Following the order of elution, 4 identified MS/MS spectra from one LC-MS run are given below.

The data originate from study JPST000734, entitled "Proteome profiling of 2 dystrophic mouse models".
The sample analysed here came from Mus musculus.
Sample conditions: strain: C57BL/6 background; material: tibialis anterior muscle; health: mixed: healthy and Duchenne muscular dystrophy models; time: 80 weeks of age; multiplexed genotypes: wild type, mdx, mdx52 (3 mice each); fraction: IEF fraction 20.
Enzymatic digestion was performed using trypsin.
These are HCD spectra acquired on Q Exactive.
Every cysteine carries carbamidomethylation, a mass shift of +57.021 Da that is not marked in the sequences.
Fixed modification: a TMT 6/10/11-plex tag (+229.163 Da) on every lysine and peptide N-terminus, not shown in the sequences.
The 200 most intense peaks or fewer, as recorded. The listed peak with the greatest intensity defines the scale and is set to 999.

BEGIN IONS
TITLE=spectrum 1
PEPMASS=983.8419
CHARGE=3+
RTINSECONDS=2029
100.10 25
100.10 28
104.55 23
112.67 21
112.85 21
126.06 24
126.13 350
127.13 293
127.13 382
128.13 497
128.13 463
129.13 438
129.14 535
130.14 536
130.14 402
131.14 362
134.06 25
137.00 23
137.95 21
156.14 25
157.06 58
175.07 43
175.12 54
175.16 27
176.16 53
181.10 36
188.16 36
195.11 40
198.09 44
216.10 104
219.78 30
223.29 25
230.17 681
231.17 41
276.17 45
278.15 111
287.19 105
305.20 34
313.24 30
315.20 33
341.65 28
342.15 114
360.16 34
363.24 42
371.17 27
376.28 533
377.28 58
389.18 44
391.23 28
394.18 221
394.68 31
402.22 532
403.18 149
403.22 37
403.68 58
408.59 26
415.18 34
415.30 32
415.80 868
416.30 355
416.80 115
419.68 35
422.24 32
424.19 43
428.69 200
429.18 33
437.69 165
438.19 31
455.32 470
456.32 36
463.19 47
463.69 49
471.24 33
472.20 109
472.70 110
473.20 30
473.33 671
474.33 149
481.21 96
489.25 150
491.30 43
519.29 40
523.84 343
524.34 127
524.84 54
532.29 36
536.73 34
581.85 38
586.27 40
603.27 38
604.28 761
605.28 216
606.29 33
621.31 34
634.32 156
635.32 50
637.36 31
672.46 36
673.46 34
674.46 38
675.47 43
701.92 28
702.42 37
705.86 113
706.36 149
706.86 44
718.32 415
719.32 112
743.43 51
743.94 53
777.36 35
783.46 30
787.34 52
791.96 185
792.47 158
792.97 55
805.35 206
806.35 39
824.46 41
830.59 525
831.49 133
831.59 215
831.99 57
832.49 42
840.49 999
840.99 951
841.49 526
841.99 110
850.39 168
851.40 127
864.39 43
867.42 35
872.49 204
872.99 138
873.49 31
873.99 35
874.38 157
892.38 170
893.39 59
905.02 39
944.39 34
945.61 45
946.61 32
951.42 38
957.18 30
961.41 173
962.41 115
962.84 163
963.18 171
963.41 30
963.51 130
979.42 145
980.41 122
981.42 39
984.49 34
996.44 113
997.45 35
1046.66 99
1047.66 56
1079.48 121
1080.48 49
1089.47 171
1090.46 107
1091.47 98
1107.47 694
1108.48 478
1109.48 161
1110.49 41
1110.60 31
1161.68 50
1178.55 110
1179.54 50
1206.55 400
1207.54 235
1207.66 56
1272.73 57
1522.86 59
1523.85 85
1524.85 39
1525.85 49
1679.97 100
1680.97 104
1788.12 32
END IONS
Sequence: GDSDNSSSQVPPM(+15.99)LQDTDKPK
Assignment confidence: 99%
Modifications: oxidation on M13
Elemental formula: C115[13C]12H208N29[15N]3O45S
Precursor mass error: +1.1 ppm
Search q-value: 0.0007
Measured neutral mass: 2948.504 Da
Residues the ladder does not order: P11-M13, L14-Q15
Peak labels: reporter ion (126.13), reporter ion (127.13), reporter ion (127.13), reporter ion (128.13), reporter ion (128.13), reporter ion (129.13), reporter ion (129.14), reporter ion (130.14), reporter ion (130.14), reporter ion (131.14), internal SS-H2O (157.06), internal SS (175.07), internal PP (195.11), internal SQ-H2O (198.09), internal SQ (216.10), tag ion (230.17), tag ion+i (231.17), b1 (287.19), internal PPM(+15.99) (342.15), y1 (376.28), y1+i (377.28), internal M(+15.99)LQ (389.18), b2 (402.22), b2+i (403.22), y3(2+) (415.80), y3(2+)+i (416.30), y3(2+)+2i (416.80), internal QVPP (422.24), y2-H2O (455.32), y2-H2O+i (456.32), b3-H2O (471.24), y2 (473.33), y2+i (474.33), b3 (489.25), y5(2+) (523.84), y5(2+)+i (524.34), y5(2+)+2i (524.84), b4-H2O (586.27), b4 (604.28), b4+i (605.28), b4+2i (606.29), y8(2+) (701.92), y8(2+)+i (702.42), b5 (718.32), b5+i (719.32), a6 (777.36), b6-H2O (787.34), b6 (805.35), b6+i (806.35), y3 (830.59), y3+i (831.59), y11-CH4SO(2+) (840.49), y11-CH4SO(2+)+i (840.99), y11-CH4SO(2+)+2i (841.49), y11-CH4SO(2+)+3i (841.99), a7 (864.39), y11(2+) (872.49), y11(2+)+i (872.99), y11(2+)+2i (873.49), y11(2+)+3i (873.99), b7-H2O (874.38), b7 (892.38), b7+i (893.39), y4 (945.61), y4+i (946.61), a8 (951.42), b8-H2O (961.41), b8-H2O+i (962.41), b8-H2O+2i (963.41), b8 (979.42), b8+i (980.41), b8+2i (981.42), y5 (1046.66), y5+i (1047.66), a9 (1079.48), a9+i (1080.48), b9-H2O (1089.47), b9-H2O+i (1090.46), b9-H2O+2i (1091.47), b9 (1107.47), b9+i (1108.48), b9+2i (1109.48), b9+3i (1110.49), y6 (1161.68), a10 (1178.55), a10+i (1179.54), b10 (1206.55), y7-NH3 (1272.73), y11-CH4SO (1679.97), y11-CH4SO+i (1680.97)

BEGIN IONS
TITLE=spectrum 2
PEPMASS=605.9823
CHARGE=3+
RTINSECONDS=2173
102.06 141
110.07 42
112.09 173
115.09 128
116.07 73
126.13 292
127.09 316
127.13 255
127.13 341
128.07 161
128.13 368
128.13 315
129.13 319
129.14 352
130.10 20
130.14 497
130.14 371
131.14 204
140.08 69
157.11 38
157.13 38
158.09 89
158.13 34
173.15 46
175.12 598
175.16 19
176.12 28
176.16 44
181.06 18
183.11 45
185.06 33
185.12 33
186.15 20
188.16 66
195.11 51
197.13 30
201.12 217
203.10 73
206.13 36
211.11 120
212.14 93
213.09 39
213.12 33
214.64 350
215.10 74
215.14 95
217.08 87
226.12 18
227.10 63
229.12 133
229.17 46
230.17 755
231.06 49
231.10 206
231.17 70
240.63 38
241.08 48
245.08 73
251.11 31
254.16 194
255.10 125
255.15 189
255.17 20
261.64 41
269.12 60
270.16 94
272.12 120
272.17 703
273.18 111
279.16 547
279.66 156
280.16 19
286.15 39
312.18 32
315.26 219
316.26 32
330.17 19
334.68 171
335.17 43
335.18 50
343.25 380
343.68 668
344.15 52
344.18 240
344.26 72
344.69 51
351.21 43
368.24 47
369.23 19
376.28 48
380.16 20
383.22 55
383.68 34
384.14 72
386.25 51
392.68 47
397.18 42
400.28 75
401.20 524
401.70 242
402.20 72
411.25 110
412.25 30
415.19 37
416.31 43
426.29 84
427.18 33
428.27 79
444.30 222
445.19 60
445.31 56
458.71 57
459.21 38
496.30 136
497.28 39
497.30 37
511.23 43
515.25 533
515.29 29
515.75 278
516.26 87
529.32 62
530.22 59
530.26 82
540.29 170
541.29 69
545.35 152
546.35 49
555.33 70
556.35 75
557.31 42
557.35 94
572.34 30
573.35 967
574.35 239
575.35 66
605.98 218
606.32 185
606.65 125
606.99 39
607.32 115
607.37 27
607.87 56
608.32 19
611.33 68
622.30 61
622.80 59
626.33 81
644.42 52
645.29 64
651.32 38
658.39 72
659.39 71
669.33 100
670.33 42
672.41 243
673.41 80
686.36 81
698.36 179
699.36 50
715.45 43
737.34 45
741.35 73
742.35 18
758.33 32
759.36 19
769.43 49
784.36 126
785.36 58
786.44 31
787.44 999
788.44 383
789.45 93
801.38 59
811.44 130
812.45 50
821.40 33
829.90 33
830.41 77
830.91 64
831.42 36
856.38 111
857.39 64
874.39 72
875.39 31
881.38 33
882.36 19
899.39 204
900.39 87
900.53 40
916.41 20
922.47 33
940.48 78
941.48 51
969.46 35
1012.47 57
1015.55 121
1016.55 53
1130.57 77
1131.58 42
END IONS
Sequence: LTEVDIDDEERPR
Assignment confidence: 99%
Modifications: only the fixed ones
Elemental formula: C73[13C]4H127N20[15N]O29
Precursor mass error: +2.1 ppm
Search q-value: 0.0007
Measured neutral mass: 1814.925 Da
Residues the ladder does not order: none
Peak labels: imm. E (102.06), imm. R-NH3 (112.09), reporter ion (126.13), reporter ion (127.13), reporter ion (127.13), reporter ion (128.13), reporter ion (128.13), reporter ion (129.13), reporter ion (129.14), reporter ion (130.14), reporter ion (130.14), reporter ion (131.14), y1-H2O (157.11), y1-NH3 (158.09), y1 (175.12), y1+i (176.12), internal EV-CO (201.12), internal TE-CO (203.10), y3-NH3(2+) (206.13), internal EV-H2O (211.11), internal TE-H2O (213.09), y3(2+) (214.64), internal VD (215.10), y3(2+)+i (215.14), internal DE-CO (217.08), internal EV (229.12), tag ion (230.17), internal DD (231.06), internal TE (231.10), tag ion+i (231.17), internal DE (245.08), y2-H2O (254.16), y2-NH3 (255.15), y2-H2O+i (255.17), y4-H2O(2+) (270.16), y2 (272.17), y2+i (273.18), y4(2+) (279.16), y4(2+)+i (279.66), y4(2+)+2i (280.16), internal ER (286.15), a1 (315.26), a1+i (316.26), internal TEV (330.17), y5-H2O(2+) (334.68), y5-NH3(2+) (335.17), y5-H2O(2+)+i (335.18), b1 (343.25), y5(2+) (343.68), internal EVD (344.15), y5(2+)+i (344.18), y5(2+)+2i (344.69), y6-NH3(2+) (392.68), internal EER-H2O (397.18), y6(2+) (401.20), y6(2+)+i (401.70), y6(2+)+2i (402.20), y3-NH3 (411.25), y3-NH3+i (412.25), internal EER (415.19), a2 (416.31), b2-H2O (426.29), y3 (428.27), b2 (444.30), internal TEVD (445.19), b2+i (445.31), y7(2+) (458.71), y7(2+)+i (459.21), y8(2+) (515.25), y8(2+)+i (515.75), y8(2+)+2i (516.26), internal DEER (530.22), y4-NH3 (540.29), y4-NH3+i (541.29), a3 (545.35), a3+i (546.35), b3-H2O (555.33), y4 (557.31), b3 (573.35), b3+i (574.35), b3+2i (575.35), parent(3+) (605.98), parent(3+)+i (606.32), parent(3+)+2i (606.65), parent(3+)+3i (606.99), y10(2+) (622.30), y10(2+)+i (622.80), a4 (644.42), y5-NH3 (669.33), y5-NH3+i (670.33), b4 (672.41), b4+i (673.41), y5 (686.36), y12(2+) (737.34), b5-H2O (769.43), y6-NH3 (784.36), y6-NH3+i (785.36), b5 (787.44), b5+i (788.44), b5+2i (789.45), y6 (801.38), y7-NH3 (899.39), y7-NH3+i (900.39), b6 (900.53), y7 (916.41), y8-NH3 (1012.47), b7 (1015.55), b7+i (1016.55), b8 (1130.57), b8+i (1131.58)

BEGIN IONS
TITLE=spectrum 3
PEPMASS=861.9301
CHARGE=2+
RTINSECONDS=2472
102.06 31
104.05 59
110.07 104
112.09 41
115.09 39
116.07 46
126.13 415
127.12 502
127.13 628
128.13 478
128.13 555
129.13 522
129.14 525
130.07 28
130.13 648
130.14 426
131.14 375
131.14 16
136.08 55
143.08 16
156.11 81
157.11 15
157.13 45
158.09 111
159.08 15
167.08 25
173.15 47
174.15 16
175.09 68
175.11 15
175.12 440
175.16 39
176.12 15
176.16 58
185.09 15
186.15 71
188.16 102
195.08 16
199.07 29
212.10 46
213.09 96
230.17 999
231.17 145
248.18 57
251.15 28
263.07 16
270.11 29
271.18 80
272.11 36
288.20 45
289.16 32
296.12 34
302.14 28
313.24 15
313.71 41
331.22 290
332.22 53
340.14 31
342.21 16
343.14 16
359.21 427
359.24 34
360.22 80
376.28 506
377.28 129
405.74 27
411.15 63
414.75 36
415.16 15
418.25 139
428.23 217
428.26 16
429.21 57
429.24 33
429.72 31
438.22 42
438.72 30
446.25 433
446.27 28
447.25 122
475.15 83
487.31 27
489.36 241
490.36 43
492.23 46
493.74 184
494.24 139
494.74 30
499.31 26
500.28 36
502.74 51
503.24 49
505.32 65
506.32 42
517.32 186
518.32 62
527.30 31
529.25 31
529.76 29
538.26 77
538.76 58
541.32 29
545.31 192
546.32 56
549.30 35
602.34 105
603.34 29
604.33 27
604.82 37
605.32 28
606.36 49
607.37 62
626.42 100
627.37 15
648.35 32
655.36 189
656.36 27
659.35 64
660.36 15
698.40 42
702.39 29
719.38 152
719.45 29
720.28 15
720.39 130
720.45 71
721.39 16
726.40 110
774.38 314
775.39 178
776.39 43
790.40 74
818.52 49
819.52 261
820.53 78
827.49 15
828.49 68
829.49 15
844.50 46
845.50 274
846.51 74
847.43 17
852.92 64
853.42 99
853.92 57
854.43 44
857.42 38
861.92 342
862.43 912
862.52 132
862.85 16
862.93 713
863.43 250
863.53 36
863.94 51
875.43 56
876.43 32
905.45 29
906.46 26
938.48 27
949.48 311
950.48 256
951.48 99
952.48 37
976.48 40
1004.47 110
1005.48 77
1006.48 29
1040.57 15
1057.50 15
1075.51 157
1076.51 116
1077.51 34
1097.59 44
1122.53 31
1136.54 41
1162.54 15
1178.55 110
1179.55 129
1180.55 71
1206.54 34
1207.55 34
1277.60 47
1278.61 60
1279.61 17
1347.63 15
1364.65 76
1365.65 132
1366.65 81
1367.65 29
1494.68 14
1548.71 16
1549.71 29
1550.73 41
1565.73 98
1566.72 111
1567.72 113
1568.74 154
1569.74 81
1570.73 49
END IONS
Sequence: ESVGGDTEAMASALR
Assignment confidence: 99%
Modifications: only the fixed ones
Elemental formula: C67[13C]4H120N19[15N]O27S
Precursor mass error: -0.0 ppm
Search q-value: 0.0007
Measured neutral mass: 1721.846 Da
Residues the ladder does not order: none
Peak labels: imm. E (102.06), imm. M (104.05), imm. R-NH3 (112.09), reporter ion (126.13), reporter ion (127.12), reporter ion (127.13), reporter ion (128.13), reporter ion (128.13), reporter ion (129.13), reporter ion (129.14), reporter ion (130.13), reporter ion (130.14), reporter ion (131.14), reporter ion (131.14), y1-H2O (157.11), y1-NH3 (158.09), internal AS (159.08), y1 (175.12), y1+i (176.12), tag ion (230.17), tag ion+i (231.17), y2-NH3 (271.18), y2 (288.20), internal TEA (302.14), a1 (331.22), a1+i (332.22), y3-NH3 (342.21), b1 (359.21), y3 (359.24), b1+i (360.22), a2 (418.25), b2-H2O (428.23), y4-H2O (428.26), b2 (446.25), y4 (446.27), b2+i (447.25), y5-NH3 (500.28), b3-H2O (527.30), b3 (545.31), b3+i (546.32), b4 (602.34), b4+i (603.34), y6 (648.35), b5 (659.35), b5+i (660.36), y7 (719.38), y7+i (720.39), y7+2i (721.39), b6 (774.38), b6+i (775.39), b6+2i (776.39), parent-H2O(2+) (852.92), parent-NH3(2+) (853.42), parent-NH3(2+)+i (853.92), parent-NH3(2+)+2i (854.43), b7-H2O (857.42), b7 (875.43), b7+i (876.43), y9 (949.48), y9+i (950.48), y9+2i (951.48), y9+3i (952.48), a8 (976.48), b8 (1004.47), b8+i (1005.48), b8+2i (1006.48), b9-H2O (1057.50), b9 (1075.51), b9+i (1076.51), b9+2i (1077.51), y12 (1178.55), y12+i (1179.55), y12+2i (1180.55), b10 (1206.54), b10+i (1207.55), y14-NH3 (1347.63), y14 (1364.65)

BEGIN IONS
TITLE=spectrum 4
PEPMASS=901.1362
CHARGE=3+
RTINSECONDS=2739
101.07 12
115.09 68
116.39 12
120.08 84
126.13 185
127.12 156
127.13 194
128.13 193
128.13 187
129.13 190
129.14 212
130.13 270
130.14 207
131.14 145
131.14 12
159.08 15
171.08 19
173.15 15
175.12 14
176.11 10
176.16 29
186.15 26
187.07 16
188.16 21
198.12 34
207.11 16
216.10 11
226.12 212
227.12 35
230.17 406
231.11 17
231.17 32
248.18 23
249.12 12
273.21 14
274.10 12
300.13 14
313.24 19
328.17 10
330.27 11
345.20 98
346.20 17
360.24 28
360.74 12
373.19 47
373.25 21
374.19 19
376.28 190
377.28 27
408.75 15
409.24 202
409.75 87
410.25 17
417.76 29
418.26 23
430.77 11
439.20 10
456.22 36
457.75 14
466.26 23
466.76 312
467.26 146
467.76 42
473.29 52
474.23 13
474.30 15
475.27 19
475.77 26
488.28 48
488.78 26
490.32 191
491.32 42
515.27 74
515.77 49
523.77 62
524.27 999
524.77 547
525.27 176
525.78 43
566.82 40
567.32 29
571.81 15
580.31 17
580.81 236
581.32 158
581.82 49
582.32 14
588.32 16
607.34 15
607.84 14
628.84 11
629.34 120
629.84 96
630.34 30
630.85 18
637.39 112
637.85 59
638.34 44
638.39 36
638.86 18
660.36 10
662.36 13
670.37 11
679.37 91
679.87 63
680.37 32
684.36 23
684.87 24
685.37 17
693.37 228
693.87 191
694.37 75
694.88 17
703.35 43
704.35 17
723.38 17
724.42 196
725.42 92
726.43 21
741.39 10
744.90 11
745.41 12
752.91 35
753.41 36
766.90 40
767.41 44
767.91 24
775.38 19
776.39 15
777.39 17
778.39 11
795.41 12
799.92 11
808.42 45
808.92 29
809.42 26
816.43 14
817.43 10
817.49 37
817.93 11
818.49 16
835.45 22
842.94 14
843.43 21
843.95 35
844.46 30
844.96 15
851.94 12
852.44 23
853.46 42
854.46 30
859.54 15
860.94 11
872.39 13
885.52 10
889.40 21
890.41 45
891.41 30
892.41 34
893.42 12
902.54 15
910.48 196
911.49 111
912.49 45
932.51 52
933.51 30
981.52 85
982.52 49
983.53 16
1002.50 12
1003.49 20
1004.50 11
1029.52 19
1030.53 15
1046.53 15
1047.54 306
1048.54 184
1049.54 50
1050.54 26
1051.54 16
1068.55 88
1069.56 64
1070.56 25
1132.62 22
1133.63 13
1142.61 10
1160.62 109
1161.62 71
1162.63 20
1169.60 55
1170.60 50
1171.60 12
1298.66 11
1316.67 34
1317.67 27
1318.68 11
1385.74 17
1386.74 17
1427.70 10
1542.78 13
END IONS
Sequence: DKDDDLPQFTSAGESFNK
Assignment confidence: 99%
Modifications: only the fixed ones
Elemental formula: C110[13C]12H188N25[15N]3O40
Precursor mass error: +0.6 ppm
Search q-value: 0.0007
Measured neutral mass: 2700.387 Da
Residues the ladder does not order: K2-D3
Peak labels: imm. Q (101.07), imm. F (120.08), reporter ion (126.13), reporter ion (127.12), reporter ion (127.13), reporter ion (128.13), reporter ion (128.13), reporter ion (129.13), reporter ion (129.14), reporter ion (130.13), reporter ion (130.14), reporter ion (131.14), reporter ion (131.14), internal SA (159.08), internal GE (187.07), internal PQ-CO (198.12), internal SAG (216.10), internal PQ (226.12), internal PQ+i (227.12), tag ion (230.17), internal FT-H2O (231.11), tag ion+i (231.17), internal FT (249.12), internal GES (274.10), b1 (345.20), b1+i (346.20), internal PQF (373.19), internal PQF+i (374.19), y1 (376.28), y1+i (377.28), b3(2+) (409.24), b3(2+)+i (409.75), b3(2+)+2i (410.25), b4-H2O(2+) (457.75), b4(2+) (466.76), b4(2+)+i (467.26), b4(2+)+2i (467.76), y2-NH3 (473.29), internal PQFT (474.23), y2-NH3+i (474.30), y2 (490.32), y2+i (491.32), b5-H2O(2+) (515.27), b5-H2O(2+)+i (515.77), b5(2+) (524.27), b5(2+)+i (524.77), b5(2+)+2i (525.27), b5(2+)+3i (525.78), b6-H2O(2+) (571.81), b6(2+) (580.81), b6(2+)+i (581.32), b6(2+)+2i (581.82), b6(2+)+3i (582.32), internal KDD (588.32), b7(2+) (629.34), b7(2+)+i (629.84), b7(2+)+2i (630.34), b7(2+)+3i (630.85), y3 (637.39), y3+i (638.39), b8-H2O(2+) (684.36), b8-H2O(2+)+i (684.87), b8-H2O(2+)+2i (685.37), b8(2+) (693.37), b8(2+)+i (693.87), b8(2+)+2i (694.37), b8(2+)+3i (694.88), internal KDDD (703.35), internal KDDD+i (704.35), y4 (724.42), y4+i (725.42), y4+2i (726.43), b9(2+) (766.90), b9(2+)+i (767.41), b9(2+)+2i (767.91), b10-H2O(2+) (808.42), b10-H2O(2+)+i (808.92), b10-H2O(2+)+2i (809.42), b3 (817.49), b3+i (818.49), y5-H2O (835.45), b11-H2O(2+) (851.94), b11-H2O(2+)+i (852.44), y5 (853.46), y5+i (854.46), b11(2+) (860.94), y6 (910.48), y6+i (911.49), y6+2i (912.49), b4 (932.51), b4+i (933.51), y7 (981.52), y7+i (982.52), y7+2i (983.53), b5-H2O (1029.52), b5-H2O+i (1030.53), b5 (1047.54), b5+i (1048.54), b5+2i (1049.54), b5+3i (1050.54), y8 (1068.55), y8+i (1069.56), y8+2i (1070.56), a6 (1132.62), a6+i (1133.63), b6-H2O (1142.61), b6 (1160.62), b6+i (1161.62), b6+2i (1162.63), y9 (1169.60), y9+i (1170.60), y9+2i (1171.60), y10-H2O (1298.66), y10 (1316.67), y10+i (1317.67), y10+2i (1318.68), b8 (1385.74), b8+i (1386.74), y11-NH3 (1427.70)